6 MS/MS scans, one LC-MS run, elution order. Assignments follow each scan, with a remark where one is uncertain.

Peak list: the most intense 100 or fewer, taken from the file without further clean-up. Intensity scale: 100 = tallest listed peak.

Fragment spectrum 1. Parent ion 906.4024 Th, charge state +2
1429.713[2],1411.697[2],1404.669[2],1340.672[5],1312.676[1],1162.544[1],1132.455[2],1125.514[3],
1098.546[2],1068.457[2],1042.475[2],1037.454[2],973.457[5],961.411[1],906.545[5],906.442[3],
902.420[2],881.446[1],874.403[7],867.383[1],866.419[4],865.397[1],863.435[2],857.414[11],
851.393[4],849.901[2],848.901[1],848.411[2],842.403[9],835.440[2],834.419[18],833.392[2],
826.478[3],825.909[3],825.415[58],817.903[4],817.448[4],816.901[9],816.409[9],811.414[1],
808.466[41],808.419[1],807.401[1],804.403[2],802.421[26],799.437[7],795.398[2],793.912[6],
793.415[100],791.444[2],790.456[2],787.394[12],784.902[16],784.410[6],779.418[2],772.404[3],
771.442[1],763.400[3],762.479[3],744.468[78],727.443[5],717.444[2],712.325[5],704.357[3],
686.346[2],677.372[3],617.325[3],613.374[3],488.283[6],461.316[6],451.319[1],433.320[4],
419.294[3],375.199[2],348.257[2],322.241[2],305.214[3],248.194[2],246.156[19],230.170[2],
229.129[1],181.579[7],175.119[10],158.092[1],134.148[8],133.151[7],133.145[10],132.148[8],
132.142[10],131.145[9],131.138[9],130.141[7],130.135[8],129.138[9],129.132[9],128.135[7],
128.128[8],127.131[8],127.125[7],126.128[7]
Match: [TMTpro]-RM[Oxidation]S[Phospho]ADM[Oxidation]SEIEAR
Chance of being right: 90%
Matched intensity: 32%; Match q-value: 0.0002
Assignments: y1 175.119, y2 246.156, y3 375.199, y4 488.283, y5 617.325, y6 704.357, y7 851.393, y9 1037.454, b1 461.316, b5 961.411, y1-17 158.092, y2-17 229.129, y6-18 686.346, y7-64 787.394, y8-64 902.420, y9-64 973.457, b3-98 677.372, b5-98 863.435, a1 433.320, p-98^2 857.414, p-64^2 874.403, intact tag 305.214, reporter ion 126.128, reporter ion 127.125, reporter ion 127.131, reporter ion 128.128, reporter ion 128.135, reporter ion 129.132, reporter ion 129.138, reporter ion 130.135, reporter ion 130.141, reporter ion 131.138, reporter ion 131.145, reporter ion 132.142, reporter ion 132.148, reporter ion 133.145, reporter ion 133.151, reporter ion 134.148

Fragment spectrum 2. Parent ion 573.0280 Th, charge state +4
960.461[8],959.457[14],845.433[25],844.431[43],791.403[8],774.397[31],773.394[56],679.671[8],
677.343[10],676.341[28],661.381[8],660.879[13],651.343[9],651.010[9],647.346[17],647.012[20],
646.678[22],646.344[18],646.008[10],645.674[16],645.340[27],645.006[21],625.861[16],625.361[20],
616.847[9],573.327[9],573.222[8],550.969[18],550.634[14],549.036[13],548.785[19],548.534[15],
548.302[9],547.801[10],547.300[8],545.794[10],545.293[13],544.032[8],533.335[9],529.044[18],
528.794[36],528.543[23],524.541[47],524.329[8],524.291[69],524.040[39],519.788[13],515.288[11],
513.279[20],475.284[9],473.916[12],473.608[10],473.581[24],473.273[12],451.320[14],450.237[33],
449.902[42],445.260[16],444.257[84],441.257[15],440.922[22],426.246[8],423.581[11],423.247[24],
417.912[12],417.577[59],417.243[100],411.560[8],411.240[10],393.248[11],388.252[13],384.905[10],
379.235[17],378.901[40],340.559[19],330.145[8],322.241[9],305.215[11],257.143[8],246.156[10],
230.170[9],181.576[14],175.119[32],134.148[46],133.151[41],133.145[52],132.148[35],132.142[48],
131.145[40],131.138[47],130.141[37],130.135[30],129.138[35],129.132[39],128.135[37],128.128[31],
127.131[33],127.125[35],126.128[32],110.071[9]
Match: [TMTpro]-RK[TMTpro]GS[Phospho]DDAPYS[Phospho]PTAR
Chance of being right: 99%
Matched intensity: 55%
Assignments: y1 175.119, y2 246.156, y4 444.257, b5^3 411.560, b6^3 449.902, b7^3 473.581, y4-18 426.246, y5-98 513.279, y5-98^2 257.143, y6-98 676.341, y7-98 773.394, y8-98 844.431, y9-98 959.457, b6-98^2 625.361, b7-98^2 660.879, p-98^4 548.534, intact tag 305.215, reporter ion 126.128, reporter ion 127.125, reporter ion 127.131, reporter ion 128.128, reporter ion 128.135, reporter ion 129.132, reporter ion 129.138, reporter ion 130.135, reporter ion 130.141, reporter ion 131.138, reporter ion 131.145, reporter ion 132.142, reporter ion 132.148, reporter ion 133.145, reporter ion 133.151, reporter ion 134.148, y4 13C 445.260, b6^3 13C 450.237, b7^3 13C 473.916, p-98^4 13C 548.785, p-98^4 13C2 549.036, b6-98^2 13C 625.861, b7-98^2 13C 661.381, y6-98 13C 677.343, y7-98 13C 774.397, y8-98 13C 845.433, y9-98 13C 960.461

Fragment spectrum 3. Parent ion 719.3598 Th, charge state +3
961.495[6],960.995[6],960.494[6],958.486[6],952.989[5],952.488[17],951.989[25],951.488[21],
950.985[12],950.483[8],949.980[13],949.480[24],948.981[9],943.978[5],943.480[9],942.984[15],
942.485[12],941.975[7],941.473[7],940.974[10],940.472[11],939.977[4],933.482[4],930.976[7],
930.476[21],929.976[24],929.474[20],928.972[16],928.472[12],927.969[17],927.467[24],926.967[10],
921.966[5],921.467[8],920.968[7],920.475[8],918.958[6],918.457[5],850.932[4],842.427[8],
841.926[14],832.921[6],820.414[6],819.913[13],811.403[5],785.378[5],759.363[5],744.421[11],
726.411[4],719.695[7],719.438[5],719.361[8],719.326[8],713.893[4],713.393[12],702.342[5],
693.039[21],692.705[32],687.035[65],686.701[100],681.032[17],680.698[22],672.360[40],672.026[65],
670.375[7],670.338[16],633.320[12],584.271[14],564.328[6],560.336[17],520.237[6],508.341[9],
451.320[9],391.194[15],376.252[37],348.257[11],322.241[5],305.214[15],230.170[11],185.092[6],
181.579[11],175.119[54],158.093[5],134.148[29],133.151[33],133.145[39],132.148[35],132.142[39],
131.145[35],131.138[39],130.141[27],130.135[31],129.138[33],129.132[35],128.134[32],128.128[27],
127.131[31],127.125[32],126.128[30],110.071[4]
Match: [TMTpro]-APSPSINRQTS[Phospho]IETDR
Chance of being right: 98%
Matched intensity: 58%; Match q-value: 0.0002
Assignments: y1 175.119, y3 391.194, y4 520.237, y5 633.320, b1 376.252, b3 560.336, b5 744.421, b8^2 564.328, y1-17 158.093, y6-98 702.342, y15-98^2 841.926, b5-18 726.411, b11-98^2 713.393, b15-98^2 942.485, a1 348.257, p-98^3 686.701, p^3 719.361, PS internal 185.092, intact tag 305.214, reporter ion 126.128, reporter ion 127.125, reporter ion 127.131, reporter ion 128.128, reporter ion 128.134, reporter ion 129.132, reporter ion 129.138, reporter ion 130.135, reporter ion 130.141, reporter ion 131.138, reporter ion 131.145, reporter ion 132.142, reporter ion 132.148, reporter ion 133.145, reporter ion 133.151, reporter ion 134.148, p-98^3 13C 687.035, b11-98^2 13C 713.893, p^3 13C 719.695, y15-98^2 13C 842.427, b15-98^2 13C 942.984, b15-98^2 13C2 943.480, b15-98^2 13C3 943.978

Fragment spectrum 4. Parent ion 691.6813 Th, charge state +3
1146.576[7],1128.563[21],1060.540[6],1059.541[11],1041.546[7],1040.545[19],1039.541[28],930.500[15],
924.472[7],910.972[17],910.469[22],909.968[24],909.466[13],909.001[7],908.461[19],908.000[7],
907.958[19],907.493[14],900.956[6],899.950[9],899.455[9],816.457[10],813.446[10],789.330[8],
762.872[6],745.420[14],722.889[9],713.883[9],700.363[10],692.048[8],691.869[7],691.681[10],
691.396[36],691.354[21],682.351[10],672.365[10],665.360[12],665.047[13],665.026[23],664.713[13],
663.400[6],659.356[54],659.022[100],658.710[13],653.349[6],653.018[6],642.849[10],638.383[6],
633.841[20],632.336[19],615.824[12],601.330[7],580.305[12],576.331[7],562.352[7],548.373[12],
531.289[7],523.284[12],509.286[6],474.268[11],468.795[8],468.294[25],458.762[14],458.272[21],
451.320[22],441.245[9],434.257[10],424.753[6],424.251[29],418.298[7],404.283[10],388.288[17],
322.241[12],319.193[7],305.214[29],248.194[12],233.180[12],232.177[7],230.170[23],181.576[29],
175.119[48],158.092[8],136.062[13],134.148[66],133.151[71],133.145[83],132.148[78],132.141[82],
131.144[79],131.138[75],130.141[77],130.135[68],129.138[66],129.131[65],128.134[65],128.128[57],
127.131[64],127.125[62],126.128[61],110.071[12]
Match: [TMTpro]-LRSADS[Phospho]ENALTVQER
Chance of being right: 99%
Matched intensity: 67%; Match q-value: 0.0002
Assignments: y1 175.119, y4 531.289, y5 632.336, y6 745.420, y7 816.457, y8 930.500, y9 1059.541, b1 418.298, b5^2 424.251, y1-17 158.092, y10-98 1128.563, b6-98^2 458.762, b7-98^2 523.284, b8-98^2 580.305, b9-98^2 615.824, b10-98^2 672.365, b11-98^2 722.889, b11-18^2 762.872, p-98^3 659.022, p^3 691.681, intact tag 305.214, reporter ion 126.128, reporter ion 127.125, reporter ion 127.131, reporter ion 128.128, reporter ion 128.134, reporter ion 129.131, reporter ion 129.138, reporter ion 130.135, reporter ion 130.141, reporter ion 131.138, reporter ion 131.144, reporter ion 132.141, reporter ion 132.148, reporter ion 133.145, reporter ion 133.151, reporter ion 134.148, b5^2 13C 424.753, p-98^3 13C 659.356, y9 13C 1060.540

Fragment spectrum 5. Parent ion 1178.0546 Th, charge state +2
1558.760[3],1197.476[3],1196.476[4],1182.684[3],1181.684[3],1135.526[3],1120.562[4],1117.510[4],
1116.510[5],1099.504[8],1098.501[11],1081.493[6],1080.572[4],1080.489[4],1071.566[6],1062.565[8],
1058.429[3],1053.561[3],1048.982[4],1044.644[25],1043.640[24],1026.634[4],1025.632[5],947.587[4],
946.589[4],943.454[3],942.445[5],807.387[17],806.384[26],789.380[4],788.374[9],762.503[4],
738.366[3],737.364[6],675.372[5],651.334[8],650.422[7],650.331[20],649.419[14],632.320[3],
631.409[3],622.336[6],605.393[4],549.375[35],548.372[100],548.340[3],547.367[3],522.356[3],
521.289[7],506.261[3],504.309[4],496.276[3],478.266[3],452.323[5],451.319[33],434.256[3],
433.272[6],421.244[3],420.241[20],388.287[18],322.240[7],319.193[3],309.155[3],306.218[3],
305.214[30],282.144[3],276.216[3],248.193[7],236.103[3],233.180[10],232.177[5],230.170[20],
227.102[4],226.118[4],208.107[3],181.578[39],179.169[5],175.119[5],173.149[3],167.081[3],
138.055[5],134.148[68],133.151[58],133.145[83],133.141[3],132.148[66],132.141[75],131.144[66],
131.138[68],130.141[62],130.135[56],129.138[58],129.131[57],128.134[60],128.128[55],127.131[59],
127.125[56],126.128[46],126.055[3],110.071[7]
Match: [TMTpro]-DTESS[Phospho]PGSS[Phospho]PPSLTPK[TMTpro]
Chance of being right: 50%
Alternative assignments: [TMTpro]-DTESSPGS[Phospho]S[Phospho]PPSLTPK[TMTpro] [40%]; [TMTpro]-DTESS[Phospho]PGS[Phospho]SPPSLTPK[TMTpro] [10%]
Same sequence; the site is what is uncertain.
Assignments for the leading candidate: y1 451.319, y2 548.372, y3 649.419, y4 762.503, y6 946.589, y7 1043.640, b1 420.241, b2 521.289, b3 650.331, b4 737.364, b7 1058.429, y3-18 631.409, y7-18 1025.632, b3-18 632.320, b5-98 806.384, a3 622.336, PPS internal 282.144, PPSLT internal 496.276, intact tag 305.214, reporter ion 126.128, reporter ion 127.125, reporter ion 127.131, reporter ion 128.128, reporter ion 128.134, reporter ion 129.131, reporter ion 129.138, reporter ion 130.135, reporter ion 130.141, reporter ion 131.138, reporter ion 131.144, reporter ion 132.141, reporter ion 132.148, reporter ion 133.141, reporter ion 133.145, reporter ion 133.151, reporter ion 134.148, intact tag 13C 306.218, b1 13C 421.244, y1 13C 452.323, y2 13C 549.375, y3 13C 650.422, b3 13C 651.334, b4 13C 738.366, b5-98 13C 807.387, y6 13C 947.587, y7-18 13C 1026.634, y7 13C 1044.644

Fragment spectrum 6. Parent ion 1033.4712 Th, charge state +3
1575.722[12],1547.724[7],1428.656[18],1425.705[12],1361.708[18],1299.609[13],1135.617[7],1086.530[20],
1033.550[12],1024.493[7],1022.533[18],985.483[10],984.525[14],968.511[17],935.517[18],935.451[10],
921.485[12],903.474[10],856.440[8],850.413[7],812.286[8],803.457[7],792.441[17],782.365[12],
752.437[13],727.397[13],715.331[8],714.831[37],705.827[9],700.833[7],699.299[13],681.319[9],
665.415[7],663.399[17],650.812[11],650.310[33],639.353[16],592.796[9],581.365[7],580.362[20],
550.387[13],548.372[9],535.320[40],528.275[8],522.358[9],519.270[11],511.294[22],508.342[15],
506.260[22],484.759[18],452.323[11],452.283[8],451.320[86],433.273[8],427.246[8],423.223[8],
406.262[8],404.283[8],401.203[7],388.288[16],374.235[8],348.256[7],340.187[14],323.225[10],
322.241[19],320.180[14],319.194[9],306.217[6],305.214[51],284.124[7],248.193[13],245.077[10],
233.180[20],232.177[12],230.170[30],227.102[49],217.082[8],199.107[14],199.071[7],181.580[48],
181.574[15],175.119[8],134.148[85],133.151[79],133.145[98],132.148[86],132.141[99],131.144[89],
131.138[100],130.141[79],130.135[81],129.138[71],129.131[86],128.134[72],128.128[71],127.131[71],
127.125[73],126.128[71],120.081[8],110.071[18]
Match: [TMTpro]-S[Phospho]HQLTDSEDEFPEITEEM[Oxidation]EK[TMTpro]
Chance of being right: 99%
Matched intensity: 76%; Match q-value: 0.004
Assignments: y1 451.320, y2 580.362, y3 727.397, y4 856.440, y5 985.483, y6 1086.530, y9 1425.705, b4 850.413, b9^2 699.299, y3-64 663.399, y4-64 792.441, y5-64 921.485, y6-64 1022.533, y7-64 1135.617, y9-64 1361.708, b2-98 511.294, b3-98 639.353, b3-98^2 320.180, b4-98 752.437, b5-98^2 427.246, b6-98 968.511, b6-98^2 484.759, b7-98^2 528.275, b8-98^2 592.796, b9-98 1299.609, b9-98^2 650.310, b10-98 1428.656, b10-98^2 714.831, b11-98 1575.722, PEI internal 340.187, imm(H) 110.071, imm(F) 120.081, intact tag 305.214, reporter ion 126.128, reporter ion 127.125, reporter ion 127.131, reporter ion 128.128, reporter ion 128.134, reporter ion 129.131, reporter ion 129.138, reporter ion 130.135, reporter ion 130.141, reporter ion 131.138, reporter ion 131.144, reporter ion 132.141, reporter ion 132.148, reporter ion 133.145, reporter ion 133.151, reporter ion 134.148, intact tag 13C 306.217, y1 13C 452.323, y2 13C 581.365, b9-98^2 13C 650.812, b10-98^2 13C 715.331

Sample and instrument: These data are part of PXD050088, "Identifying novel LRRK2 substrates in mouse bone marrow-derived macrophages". Taxon: Mus musculus. The study asks how the Parkinson's disease-linked LRRK2 G2019S variant, and a kinase-dead D1994A mutant, change LRRK2 substrate phosphorylation in mouse bone marrow-derived macrophages after lysosomal damage. Wild-type and mutant macrophages, untreated or treated with LLOMe, were compared by TMTpro 16-plex proteomics and phosphoproteomics with four replicates per condition. Recorded for this sample: material: bone marrow-derived macrophages. Digestion enzyme: trypsin. Instrument used: Orbitrap Eclipse. Fragmentation used: HCD.